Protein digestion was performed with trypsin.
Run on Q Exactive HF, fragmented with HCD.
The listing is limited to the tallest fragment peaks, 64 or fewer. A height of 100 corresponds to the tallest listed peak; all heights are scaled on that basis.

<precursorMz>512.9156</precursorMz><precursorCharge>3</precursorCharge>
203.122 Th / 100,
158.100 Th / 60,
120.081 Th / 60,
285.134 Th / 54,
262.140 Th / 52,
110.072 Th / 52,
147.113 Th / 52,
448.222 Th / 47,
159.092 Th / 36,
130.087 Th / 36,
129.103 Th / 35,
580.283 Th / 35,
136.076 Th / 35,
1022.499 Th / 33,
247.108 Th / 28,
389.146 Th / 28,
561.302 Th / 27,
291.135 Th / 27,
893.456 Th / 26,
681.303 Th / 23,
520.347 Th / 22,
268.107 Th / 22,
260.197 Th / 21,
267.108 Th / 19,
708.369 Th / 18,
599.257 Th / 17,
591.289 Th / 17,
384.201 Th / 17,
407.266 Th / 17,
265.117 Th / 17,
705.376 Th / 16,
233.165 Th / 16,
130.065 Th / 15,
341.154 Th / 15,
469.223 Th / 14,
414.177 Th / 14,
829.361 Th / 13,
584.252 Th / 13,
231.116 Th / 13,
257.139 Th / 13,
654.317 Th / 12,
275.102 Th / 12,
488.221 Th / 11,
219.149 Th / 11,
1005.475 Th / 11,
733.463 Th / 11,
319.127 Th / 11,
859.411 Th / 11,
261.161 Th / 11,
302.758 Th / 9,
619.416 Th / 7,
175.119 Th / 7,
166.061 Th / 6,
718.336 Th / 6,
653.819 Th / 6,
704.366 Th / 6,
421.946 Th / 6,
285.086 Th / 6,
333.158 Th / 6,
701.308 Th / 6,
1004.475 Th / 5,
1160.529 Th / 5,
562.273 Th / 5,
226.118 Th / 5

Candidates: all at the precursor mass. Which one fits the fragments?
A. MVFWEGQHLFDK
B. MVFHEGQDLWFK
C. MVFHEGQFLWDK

The answer is C, MVFHEGQFLWDK. The b and y ion matches total 5 for A, 9 for B and 12 for C.

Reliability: confident, 99%
Peak assignments:
ion	m/z
Imm-H	110.072
Imm-F	120.081
y1-H2O	129.103
y1-NH3	130.087
y1	147.113
Imm-W	159.092
a2	203.122
b2	231.116
int. FL-CO	233.165
int. FH-CO	257.139
int. FL	261.161
y2	262.140
int. HE	267.108
int. FH	285.134
int. GQF	333.158
int. VFH	384.201
int. FHE	414.177
y3	448.222
y4	561.302
y9^2	580.283
y10^2	653.819
b6	701.308
y5	708.369
b7	829.361
y7	893.456
y8-H2O	1004.475
y8-NH3	1005.475
y8	1022.499